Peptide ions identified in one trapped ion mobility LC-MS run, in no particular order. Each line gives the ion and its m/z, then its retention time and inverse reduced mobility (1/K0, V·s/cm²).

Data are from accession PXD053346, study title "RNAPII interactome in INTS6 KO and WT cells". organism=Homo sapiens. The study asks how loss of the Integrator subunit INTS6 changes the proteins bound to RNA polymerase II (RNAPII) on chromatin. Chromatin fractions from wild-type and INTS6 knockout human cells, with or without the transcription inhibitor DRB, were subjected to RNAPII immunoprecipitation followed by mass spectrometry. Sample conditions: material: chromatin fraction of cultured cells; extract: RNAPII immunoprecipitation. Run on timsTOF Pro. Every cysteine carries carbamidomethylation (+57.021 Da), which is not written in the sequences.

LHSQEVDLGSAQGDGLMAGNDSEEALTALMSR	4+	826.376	36.6	0.983
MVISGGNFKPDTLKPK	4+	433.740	19.4	0.789
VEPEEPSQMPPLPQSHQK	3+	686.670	18.3	0.828
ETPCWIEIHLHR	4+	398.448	25.1	0.697
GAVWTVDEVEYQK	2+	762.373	26.1	0.991
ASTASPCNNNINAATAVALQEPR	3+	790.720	24.5	1.006
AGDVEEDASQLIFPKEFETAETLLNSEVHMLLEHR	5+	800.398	42.9	0.978
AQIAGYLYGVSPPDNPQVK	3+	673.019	29.2	0.901
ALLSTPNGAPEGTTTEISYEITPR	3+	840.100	31.0	1.052
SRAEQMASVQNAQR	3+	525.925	9.0	0.804
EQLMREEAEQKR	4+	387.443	8.3	0.698
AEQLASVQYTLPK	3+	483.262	24.8	0.801
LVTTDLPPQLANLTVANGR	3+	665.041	35.6	0.917
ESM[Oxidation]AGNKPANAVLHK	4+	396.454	7.5	0.715
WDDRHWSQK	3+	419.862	11.2	0.705
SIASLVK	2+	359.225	18.0	0.709
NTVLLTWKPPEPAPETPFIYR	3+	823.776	36.6	0.920
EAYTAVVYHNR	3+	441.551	14.1	0.767
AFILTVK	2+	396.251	26.0	0.735
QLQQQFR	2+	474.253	11.6	0.801
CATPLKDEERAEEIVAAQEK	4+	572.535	21.6	0.811
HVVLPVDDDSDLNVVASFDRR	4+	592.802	31.1	0.901
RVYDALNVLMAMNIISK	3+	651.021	42.7	0.899
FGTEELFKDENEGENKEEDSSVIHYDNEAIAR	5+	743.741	25.3	0.958
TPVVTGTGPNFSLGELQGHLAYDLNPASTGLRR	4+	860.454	35.6	1.034
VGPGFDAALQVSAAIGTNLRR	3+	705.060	36.7	0.971
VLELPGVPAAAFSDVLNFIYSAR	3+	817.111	43.0	1.023
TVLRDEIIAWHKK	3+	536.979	18.9	0.827
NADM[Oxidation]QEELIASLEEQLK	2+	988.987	40.8	1.131
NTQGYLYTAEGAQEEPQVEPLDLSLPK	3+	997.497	36.3	1.026
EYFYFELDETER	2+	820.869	34.3	1.037
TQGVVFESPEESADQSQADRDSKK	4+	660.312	15.3	0.844
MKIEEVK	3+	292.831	10.2	0.664
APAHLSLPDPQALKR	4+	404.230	21.5	0.760
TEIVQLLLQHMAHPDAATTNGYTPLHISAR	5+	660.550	39.0	0.942